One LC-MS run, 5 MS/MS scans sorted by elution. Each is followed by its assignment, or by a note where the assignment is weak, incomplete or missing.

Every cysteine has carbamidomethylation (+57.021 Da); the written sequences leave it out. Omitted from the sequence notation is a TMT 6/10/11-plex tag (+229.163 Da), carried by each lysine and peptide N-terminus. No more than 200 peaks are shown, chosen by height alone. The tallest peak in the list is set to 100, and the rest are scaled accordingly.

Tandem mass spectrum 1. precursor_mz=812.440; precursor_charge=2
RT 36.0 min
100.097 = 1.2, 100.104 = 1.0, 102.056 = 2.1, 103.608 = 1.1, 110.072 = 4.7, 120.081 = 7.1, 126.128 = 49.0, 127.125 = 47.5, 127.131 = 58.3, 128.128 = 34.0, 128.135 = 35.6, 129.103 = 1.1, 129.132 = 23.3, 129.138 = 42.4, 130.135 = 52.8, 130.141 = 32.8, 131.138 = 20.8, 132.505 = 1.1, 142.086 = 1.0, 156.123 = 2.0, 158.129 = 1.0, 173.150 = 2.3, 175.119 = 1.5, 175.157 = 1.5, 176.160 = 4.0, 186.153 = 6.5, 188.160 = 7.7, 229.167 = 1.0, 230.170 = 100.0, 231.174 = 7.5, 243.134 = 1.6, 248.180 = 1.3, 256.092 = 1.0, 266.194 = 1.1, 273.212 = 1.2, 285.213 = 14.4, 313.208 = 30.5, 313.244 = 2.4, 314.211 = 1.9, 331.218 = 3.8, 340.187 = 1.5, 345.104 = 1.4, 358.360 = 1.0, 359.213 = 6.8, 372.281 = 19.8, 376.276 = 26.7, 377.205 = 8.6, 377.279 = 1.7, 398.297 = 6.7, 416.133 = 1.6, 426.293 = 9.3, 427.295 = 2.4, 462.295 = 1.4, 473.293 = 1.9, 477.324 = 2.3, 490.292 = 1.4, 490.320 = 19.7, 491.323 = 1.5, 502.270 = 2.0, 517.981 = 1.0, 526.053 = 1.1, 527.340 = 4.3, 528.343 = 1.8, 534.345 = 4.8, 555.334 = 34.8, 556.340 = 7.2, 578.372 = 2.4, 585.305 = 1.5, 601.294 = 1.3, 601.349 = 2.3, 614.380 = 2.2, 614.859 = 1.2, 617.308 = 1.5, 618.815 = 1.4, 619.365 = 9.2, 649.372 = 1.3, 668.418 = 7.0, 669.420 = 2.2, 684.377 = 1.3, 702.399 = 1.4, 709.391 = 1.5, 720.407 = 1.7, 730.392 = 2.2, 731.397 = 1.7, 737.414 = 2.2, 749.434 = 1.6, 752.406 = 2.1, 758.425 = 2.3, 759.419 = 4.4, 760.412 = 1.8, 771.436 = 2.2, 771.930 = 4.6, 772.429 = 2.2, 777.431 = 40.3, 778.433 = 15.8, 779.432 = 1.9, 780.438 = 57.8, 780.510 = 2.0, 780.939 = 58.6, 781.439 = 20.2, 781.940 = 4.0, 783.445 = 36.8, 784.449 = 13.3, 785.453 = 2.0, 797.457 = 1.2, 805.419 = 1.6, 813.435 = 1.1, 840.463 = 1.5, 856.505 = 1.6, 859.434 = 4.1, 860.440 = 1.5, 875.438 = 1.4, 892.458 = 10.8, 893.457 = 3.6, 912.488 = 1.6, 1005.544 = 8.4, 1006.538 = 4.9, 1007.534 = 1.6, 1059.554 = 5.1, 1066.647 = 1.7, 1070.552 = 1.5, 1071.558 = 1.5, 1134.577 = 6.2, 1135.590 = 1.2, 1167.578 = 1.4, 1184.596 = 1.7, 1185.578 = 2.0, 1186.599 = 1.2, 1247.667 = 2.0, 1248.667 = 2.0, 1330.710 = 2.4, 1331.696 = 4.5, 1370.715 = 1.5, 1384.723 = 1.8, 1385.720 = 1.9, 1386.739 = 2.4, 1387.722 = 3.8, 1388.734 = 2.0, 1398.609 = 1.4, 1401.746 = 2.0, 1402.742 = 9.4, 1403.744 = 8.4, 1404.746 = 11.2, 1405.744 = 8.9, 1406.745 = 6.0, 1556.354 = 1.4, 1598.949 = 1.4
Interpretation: M(+15.99)IELDGTENK
Posterior probability: 0.99
Other possibilities: none
Assigned peaks:
- 102.056: immonium E
- 126.128: reporter
- 127.125: reporter
- 127.131: reporter
- 128.128: reporter
- 128.135: reporter
- 129.132: reporter
- 129.138: reporter
- 130.135: reporter
- 130.141: reporter
- 131.138: reporter
- 230.170: intact tag
- 231.174: intact tag isotope
- 376.276: y1
- 377.205: b1
- 377.279: y1 isotope
- 426.293: b2-CH4SO
- 427.295: b2-CH4SO isotope
- 462.295: a2
- 473.293: y2-NH3
- 490.292: b2
- 490.320: y2
- 491.323: y2 isotope
- 555.334: b3-CH4SO
- 556.340: b3-CH4SO isotope
- 601.349: y3-H2O
- 619.365: y3
- 668.418: b4-CH4SO
- 669.420: b4-CH4SO isotope
- 702.399: y4-H2O
- 720.407: y4
- 759.419: y5-H2O
- 760.412: y5-NH3
- 777.431: y5
- 778.433: y5 isotope
- 779.432: y5 2nd isotope
- 780.438: prec-CH4SO++
- 780.939: prec-CH4SO++ isotope
- 781.439: prec-CH4SO++ 2nd isotope
- 781.940: prec-CH4SO++ 3rd isotope
- 783.445: b5-CH4SO
- 784.449: b5-CH4SO isotope
- 785.453: b5-CH4SO 2nd isotope
- 840.463: b6-CH4SO
- 875.438: y6-NH3
- 892.458: y6
- 893.457: y6 isotope
- 1005.544: y7
- 1070.552: b8-CH4SO
- 1071.558: b8-CH4SO isotope
- 1184.596: b9-CH4SO
- 1247.667: y9
- 1248.667: y9 isotope

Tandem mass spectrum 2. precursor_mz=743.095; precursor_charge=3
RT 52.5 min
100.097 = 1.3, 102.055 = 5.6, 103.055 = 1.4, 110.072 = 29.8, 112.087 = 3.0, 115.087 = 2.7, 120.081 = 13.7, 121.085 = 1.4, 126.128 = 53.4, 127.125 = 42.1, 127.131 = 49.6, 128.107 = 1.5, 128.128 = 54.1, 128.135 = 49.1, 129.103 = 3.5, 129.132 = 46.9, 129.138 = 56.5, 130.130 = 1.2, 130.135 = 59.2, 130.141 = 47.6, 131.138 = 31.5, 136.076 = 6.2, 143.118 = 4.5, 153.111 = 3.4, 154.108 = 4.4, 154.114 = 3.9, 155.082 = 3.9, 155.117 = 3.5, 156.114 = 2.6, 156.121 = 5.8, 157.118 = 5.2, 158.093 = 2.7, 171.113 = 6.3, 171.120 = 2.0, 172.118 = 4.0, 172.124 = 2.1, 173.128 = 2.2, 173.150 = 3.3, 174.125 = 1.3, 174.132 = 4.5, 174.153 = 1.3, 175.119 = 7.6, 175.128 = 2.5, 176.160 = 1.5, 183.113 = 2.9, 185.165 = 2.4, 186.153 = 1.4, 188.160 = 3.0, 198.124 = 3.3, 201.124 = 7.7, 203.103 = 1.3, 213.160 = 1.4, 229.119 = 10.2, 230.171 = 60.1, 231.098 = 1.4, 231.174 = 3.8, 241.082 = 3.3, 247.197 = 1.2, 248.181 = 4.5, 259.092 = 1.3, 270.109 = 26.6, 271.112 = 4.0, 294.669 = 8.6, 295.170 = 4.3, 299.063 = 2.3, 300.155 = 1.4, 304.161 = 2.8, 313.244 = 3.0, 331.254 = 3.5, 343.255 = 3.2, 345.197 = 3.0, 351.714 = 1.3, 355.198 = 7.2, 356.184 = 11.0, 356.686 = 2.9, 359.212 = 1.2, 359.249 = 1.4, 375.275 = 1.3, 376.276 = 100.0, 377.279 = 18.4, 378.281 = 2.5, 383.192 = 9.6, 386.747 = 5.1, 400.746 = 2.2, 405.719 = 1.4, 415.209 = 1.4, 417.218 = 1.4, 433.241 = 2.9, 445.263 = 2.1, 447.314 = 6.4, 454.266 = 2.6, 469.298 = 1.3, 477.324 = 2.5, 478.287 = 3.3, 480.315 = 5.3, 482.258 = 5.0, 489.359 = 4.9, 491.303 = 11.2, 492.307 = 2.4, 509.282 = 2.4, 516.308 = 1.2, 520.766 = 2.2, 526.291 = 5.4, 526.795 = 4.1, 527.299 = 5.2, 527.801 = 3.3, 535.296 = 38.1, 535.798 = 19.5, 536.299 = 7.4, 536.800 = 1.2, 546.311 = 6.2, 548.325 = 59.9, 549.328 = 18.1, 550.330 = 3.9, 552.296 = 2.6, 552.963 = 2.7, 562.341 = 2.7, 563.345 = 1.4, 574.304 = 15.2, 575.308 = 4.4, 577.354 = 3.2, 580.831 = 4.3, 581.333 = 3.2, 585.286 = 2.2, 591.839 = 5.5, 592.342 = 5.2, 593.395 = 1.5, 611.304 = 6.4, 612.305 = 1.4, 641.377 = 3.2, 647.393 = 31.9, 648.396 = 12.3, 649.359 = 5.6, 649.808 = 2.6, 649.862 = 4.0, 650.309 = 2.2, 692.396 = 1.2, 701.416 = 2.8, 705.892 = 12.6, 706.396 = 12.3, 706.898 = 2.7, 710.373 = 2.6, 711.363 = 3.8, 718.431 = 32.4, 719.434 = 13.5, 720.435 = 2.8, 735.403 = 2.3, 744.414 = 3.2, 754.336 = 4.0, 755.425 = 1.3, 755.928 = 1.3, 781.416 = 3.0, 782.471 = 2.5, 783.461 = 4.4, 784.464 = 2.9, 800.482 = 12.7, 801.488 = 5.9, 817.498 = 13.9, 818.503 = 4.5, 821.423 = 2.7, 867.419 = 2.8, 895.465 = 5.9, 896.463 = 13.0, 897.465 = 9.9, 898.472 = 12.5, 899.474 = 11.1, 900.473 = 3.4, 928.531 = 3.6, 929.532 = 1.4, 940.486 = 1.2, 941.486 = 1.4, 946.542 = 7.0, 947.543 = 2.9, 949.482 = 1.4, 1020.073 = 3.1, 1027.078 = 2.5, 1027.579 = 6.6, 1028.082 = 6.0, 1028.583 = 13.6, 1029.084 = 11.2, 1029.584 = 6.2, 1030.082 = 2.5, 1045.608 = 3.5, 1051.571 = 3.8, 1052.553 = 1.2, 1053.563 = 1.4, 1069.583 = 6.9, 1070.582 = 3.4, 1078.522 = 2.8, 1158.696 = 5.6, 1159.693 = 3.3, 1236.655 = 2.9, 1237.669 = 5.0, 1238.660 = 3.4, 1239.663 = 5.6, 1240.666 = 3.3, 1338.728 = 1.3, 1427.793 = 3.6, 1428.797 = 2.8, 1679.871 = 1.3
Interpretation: unassigned

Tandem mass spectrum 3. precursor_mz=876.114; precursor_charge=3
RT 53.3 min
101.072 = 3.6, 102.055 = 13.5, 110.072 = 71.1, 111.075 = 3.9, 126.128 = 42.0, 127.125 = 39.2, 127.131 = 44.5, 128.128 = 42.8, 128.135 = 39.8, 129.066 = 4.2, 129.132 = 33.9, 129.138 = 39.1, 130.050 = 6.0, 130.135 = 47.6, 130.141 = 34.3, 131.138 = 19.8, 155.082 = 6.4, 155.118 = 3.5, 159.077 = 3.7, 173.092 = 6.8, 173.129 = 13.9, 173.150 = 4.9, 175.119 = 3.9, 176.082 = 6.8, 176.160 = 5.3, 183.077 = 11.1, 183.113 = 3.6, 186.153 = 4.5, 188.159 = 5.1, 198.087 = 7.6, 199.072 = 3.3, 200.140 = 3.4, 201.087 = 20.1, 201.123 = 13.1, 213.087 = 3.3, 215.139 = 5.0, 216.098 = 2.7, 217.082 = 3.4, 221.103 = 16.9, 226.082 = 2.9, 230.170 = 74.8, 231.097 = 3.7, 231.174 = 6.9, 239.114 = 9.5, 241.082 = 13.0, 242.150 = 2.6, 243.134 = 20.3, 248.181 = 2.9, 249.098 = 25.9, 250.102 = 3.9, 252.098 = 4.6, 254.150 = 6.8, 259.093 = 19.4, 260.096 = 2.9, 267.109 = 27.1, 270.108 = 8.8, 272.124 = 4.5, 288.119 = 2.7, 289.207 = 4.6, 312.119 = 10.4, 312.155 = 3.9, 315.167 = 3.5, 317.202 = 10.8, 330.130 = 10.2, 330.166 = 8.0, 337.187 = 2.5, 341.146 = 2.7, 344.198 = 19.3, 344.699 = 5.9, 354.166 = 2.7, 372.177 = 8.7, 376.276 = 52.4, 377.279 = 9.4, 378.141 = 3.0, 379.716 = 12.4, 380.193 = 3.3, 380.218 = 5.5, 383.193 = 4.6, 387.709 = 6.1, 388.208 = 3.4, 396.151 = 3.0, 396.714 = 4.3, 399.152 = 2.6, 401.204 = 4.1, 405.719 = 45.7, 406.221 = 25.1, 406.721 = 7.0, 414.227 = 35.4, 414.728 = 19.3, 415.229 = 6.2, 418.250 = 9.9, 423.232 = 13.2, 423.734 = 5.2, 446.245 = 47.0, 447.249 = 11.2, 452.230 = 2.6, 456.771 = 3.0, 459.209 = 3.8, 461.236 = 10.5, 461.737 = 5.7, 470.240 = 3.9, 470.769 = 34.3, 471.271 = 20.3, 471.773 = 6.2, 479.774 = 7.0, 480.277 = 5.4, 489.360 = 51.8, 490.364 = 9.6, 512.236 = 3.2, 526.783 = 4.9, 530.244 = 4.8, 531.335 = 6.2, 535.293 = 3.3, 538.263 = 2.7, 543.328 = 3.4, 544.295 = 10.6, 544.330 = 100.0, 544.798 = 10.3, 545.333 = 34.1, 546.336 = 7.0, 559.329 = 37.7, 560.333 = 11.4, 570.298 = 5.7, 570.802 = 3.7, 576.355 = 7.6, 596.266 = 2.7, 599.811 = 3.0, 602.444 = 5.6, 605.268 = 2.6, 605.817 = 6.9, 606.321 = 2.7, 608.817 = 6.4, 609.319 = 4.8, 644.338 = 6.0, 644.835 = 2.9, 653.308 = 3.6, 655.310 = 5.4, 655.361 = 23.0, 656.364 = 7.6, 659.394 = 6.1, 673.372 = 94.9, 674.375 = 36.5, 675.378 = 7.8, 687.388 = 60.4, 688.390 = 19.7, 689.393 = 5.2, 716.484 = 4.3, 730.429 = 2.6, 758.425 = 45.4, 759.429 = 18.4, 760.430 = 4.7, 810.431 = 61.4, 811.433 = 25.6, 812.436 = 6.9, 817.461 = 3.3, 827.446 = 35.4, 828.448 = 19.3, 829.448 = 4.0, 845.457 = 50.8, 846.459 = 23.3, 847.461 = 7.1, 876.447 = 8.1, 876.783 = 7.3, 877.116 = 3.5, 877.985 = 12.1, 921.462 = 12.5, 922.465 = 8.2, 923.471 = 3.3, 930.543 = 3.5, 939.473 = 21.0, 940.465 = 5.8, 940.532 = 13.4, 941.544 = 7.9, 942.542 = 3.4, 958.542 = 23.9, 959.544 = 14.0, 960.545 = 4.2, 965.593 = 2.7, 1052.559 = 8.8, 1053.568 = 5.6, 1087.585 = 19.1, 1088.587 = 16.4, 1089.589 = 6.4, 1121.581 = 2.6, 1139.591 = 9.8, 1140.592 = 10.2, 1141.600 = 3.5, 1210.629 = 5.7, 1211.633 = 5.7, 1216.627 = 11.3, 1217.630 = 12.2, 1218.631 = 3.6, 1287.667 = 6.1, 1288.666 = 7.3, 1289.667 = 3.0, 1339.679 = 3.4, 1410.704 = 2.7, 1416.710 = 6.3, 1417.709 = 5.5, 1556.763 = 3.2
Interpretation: SELQASLEEAEASLEHEE(-18.01)GK
Posterior probability: 0.85
Other possibilities: something unlisted (0.15)
Protein match: Myosin-4 (Myh4, Q5SX39)
Residues: 1542-1561
Assigned peaks:
- 101.072: immonium Q
- 102.055: immonium E
- 110.072: immonium H
- 111.075: immonium H isotope
- 126.128: reporter
- 127.125: reporter
- 127.131: reporter
- 128.128: reporter
- 128.135: reporter
- 129.132: reporter
- 129.138: reporter
- 130.135: reporter
- 130.141: reporter
- 131.138: reporter
- 159.077: internal AS
- 173.092: internal EA-CO
- 173.129: internal SL-CO
- 183.077: internal EA-H2O
- 183.113: internal SL-H2O
- 201.087: internal EA
- 201.123: internal SL
- 213.087: internal EE(-18.01)-CO
- 215.139: internal EL-CO
- 230.170: intact tag
- 231.097: internal EE-CO
- 231.174: intact tag isotope
- 239.114: internal EH-CO
- 241.082: internal EE(-18.01)
- 242.150: internal LQ
- 243.134: internal EL
- 249.098: internal EH-H2O
- 250.102: internal EH-H2O isotope
- 259.093: internal EE
- 260.096: internal EE isotope
- 267.109: internal EH
- 270.108: internal EAS-H2O
- 272.124: internal AEA
- 288.119: internal EAS
- 289.207: a1
- 312.119: internal EEA-H2O
- 312.155: internal SLE-H2O
- 317.202: b1
- 330.130: internal EEA
- 330.166: internal SLE
- 337.187: y4++
- 354.166: internal LEE-H2O
- 372.177: internal LEE
- 376.276: y1
- 377.279: y1 isotope
- 378.141: internal HEE(-18.01)
- 380.193: internal LEH
- 396.151: internal EHE
- 396.714: y5-H2O++
- 401.204: internal ASLE
- 405.719: y5++
- 406.221: y5++ isotope
- 406.721: y5++ 2nd isotope
- 418.250: a2
- 446.245: b2
- 447.249: b2 isotope
- 459.209: internal SLEE
- 461.236: y6-H2O++
- 461.737: y6-H2O++ isotope
- 470.240: y6++
- 526.783: y7++
- 531.335: a3
- 544.330: y3
- 545.333: y3 isotope
- 546.336: y3 2nd isotope
- 559.329: b3
- 560.333: b3 isotope
- 570.298: y8++
- 570.802: y8++ isotope
- 605.817: y9++
- 606.321: y9++ isotope
- 655.361: y4-H2O
- 656.364: y4-H2O isotope
- 659.394: a4
- 673.372: y4
- 674.375: y4 isotope
- 675.378: y4 2nd isotope
- 687.388: b4
- 688.390: b4 isotope
- 689.393: b4 2nd isotope
- 730.429: a5
- 758.425: b5
- 759.429: b5 isotope
- 760.430: b5 2nd isotope
- 810.431: y5
- 811.433: y5 isotope
- 812.436: y5 2nd isotope
- 817.461: a6
- 827.446: b6-H2O
- 828.448: b6-H2O isotope
- 829.448: b6-H2O 2nd isotope
- 845.457: b6
- 846.459: b6 isotope
- 847.461: b6 2nd isotope
- 921.462: y6-H2O
- 922.465: y6-H2O isotope
- 923.471: y6-H2O 2nd isotope
- 930.543: a7
- 939.473: y6
- 940.532: b7-H2O
- 958.542: b7
- 959.544: b7 isotope
- 960.545: b7 2nd isotope
- 1052.559: y7
- 1053.568: y7 isotope
- 1087.585: b8
- 1088.587: b8 isotope
- 1089.589: b8 2nd isotope
- 1121.581: y8-H2O
- 1139.591: y8
- 1140.592: y8 isotope
- 1141.600: y8 2nd isotope
- 1210.629: y9
- 1211.633: y9 isotope
- 1216.627: b9
- 1217.630: b9 isotope
- 1218.631: b9 2nd isotope
- 1287.667: b10
- 1288.666: b10 isotope
- 1289.667: b10 2nd isotope
- 1339.679: y10
- 1410.704: y11
- 1416.710: b11
- 1417.709: b11 isotope
- 1556.763: b13-H2O

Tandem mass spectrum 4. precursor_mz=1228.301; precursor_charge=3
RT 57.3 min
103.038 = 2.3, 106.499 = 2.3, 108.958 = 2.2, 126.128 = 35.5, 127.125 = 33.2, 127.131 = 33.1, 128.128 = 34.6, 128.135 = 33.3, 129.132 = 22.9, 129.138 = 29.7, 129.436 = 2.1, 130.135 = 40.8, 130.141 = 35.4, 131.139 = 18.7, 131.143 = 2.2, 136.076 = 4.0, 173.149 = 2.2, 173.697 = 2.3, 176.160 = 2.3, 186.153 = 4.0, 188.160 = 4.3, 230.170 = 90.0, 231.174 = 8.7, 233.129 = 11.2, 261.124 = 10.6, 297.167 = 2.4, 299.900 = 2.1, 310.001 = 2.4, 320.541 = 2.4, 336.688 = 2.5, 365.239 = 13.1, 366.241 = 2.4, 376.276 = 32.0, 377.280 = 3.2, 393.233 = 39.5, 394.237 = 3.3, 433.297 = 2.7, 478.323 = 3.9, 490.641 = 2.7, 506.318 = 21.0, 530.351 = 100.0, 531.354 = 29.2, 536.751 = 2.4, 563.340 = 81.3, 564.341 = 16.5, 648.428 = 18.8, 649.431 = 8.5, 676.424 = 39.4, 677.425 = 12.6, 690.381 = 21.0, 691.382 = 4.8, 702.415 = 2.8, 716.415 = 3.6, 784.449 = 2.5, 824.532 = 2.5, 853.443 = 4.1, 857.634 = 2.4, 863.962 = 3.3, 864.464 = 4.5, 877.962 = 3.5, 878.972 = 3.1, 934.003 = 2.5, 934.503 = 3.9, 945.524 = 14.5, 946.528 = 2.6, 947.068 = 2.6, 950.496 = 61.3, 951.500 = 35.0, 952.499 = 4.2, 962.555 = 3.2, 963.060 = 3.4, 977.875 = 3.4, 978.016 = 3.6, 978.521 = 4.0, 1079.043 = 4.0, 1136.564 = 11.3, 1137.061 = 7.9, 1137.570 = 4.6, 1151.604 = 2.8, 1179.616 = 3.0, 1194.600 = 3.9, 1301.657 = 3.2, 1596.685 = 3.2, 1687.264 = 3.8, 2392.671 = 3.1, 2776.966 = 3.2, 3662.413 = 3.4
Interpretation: YLGIPGDKEYCISSDDLFSLPYCPGK at M+1
Posterior probability: 0.99
Other possibilities: none
Protein match: Thioredoxin reductase 1, cytoplasmic (Txnrd1, Q9JMH6)
Residues: 281-306
Assigned peaks:
- 126.128: reporter
- 127.125: reporter
- 127.131: reporter
- 128.128: reporter
- 128.135: reporter
- 129.132: reporter
- 129.138: reporter
- 130.135: reporter
- 130.141: reporter
- 131.139: reporter
- 131.143: reporter
- 136.076: immonium Y
- 230.170: intact tag
- 231.174: intact tag isotope
- 233.129: internal PY-CO
- 261.124: internal PY
- 365.239: a1
- 366.241: a1 isotope
- 376.276: y1
- 377.280: y1 isotope
- 393.233: b1
- 394.237: b1 isotope
- 433.297: y2
- 478.323: a2
- 506.318: b2
- 530.351: y3
- 531.354: y3 isotope
- 563.340: b3
- 564.341: b3 isotope
- 648.428: a4
- 649.431: a4 isotope
- 676.424: b4
- 677.425: b4 isotope
- 690.381: y4
- 691.382: y4 isotope
- 716.415: b9++
- 853.443: y5
- 877.962: b11++
- 934.503: b12++
- 945.524: b7
- 946.528: b7 isotope
- 950.496: y6
- 951.500: y6 isotope
- 952.499: y6 2nd isotope
- 978.016: b13++
- 978.521: b13++ isotope
- 1079.043: b15++
- 1136.564: b16++
- 1137.061: b16++ isotope
- 1137.570: b16++ 2nd isotope

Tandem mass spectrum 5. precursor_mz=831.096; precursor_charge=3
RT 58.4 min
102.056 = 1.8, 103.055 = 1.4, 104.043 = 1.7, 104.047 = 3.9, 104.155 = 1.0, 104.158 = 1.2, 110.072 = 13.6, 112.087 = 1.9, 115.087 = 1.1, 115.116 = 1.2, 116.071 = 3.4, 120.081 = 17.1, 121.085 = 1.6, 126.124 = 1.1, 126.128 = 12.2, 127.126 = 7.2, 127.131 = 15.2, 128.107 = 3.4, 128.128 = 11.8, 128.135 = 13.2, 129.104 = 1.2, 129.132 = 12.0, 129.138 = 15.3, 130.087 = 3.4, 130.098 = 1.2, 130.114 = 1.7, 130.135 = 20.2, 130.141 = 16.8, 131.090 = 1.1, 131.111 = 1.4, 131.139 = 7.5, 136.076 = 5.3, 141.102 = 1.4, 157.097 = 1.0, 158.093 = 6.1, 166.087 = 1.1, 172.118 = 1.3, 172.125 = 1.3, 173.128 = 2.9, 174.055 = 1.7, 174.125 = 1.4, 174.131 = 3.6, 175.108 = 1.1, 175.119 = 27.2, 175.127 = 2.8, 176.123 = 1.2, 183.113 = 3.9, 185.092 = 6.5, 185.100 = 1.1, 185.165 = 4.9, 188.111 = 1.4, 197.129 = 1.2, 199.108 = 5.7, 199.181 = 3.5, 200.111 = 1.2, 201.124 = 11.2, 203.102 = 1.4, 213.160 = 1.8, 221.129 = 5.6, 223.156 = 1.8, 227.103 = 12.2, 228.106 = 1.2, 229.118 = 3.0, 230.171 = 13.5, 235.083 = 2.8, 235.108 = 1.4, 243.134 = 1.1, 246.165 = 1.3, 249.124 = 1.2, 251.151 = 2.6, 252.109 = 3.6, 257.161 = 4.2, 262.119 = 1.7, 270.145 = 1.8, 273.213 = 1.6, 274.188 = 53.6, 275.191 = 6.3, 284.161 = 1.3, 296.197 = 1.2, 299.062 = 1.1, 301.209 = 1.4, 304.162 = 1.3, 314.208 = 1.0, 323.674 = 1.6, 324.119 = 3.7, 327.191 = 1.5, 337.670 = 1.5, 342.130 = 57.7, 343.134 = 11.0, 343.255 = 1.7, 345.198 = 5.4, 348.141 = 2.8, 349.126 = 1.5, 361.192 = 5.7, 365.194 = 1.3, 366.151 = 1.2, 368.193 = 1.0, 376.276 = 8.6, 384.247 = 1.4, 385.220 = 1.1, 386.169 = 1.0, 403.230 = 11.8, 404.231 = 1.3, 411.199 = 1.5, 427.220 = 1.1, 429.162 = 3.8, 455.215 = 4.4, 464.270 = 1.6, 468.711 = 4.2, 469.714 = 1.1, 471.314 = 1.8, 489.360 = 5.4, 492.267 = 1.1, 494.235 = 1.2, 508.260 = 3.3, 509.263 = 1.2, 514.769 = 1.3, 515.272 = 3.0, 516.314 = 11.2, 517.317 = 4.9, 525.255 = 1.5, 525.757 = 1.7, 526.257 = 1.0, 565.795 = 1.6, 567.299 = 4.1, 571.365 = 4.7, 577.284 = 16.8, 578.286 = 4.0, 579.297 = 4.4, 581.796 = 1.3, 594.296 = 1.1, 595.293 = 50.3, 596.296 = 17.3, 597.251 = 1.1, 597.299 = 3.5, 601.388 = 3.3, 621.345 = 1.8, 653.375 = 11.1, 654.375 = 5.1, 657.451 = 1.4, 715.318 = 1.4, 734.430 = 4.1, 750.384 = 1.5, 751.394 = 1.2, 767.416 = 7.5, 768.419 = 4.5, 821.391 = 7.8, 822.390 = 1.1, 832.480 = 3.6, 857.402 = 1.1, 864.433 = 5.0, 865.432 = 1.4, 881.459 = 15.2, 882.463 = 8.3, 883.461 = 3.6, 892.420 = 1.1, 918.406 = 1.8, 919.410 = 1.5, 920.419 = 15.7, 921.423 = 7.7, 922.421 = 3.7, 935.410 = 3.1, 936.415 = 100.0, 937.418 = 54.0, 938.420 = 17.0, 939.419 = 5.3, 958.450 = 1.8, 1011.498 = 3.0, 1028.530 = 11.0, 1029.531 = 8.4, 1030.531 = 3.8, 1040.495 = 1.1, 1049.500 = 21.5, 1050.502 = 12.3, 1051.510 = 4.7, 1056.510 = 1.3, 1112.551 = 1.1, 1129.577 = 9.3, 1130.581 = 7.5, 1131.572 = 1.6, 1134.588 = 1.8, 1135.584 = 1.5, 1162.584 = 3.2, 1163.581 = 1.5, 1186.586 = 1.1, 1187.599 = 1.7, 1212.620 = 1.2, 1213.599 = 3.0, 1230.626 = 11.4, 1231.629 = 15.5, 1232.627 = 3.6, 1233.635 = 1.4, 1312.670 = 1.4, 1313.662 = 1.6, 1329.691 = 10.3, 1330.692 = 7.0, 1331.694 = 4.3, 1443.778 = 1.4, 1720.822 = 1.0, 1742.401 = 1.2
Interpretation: none found

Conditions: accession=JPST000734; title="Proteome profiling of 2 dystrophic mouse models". In terms of species, the sample is from Mus musculus. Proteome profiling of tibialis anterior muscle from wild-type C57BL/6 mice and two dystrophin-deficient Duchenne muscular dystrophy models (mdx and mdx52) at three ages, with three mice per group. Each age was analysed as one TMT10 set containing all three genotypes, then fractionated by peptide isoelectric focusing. Experimental condition: strain: C57BL/6 background; material: tibialis anterior muscle; health: mixed: healthy and Duchenne muscular dystrophy models; time: 80 weeks of age; multiplexed genotypes: wild type, mdx, mdx52 (3 mice each); fraction: IEF fraction 31. Proteins were proteolysed with trypsin. Acquisition details: instrument Q Exactive, fragmentation HCD.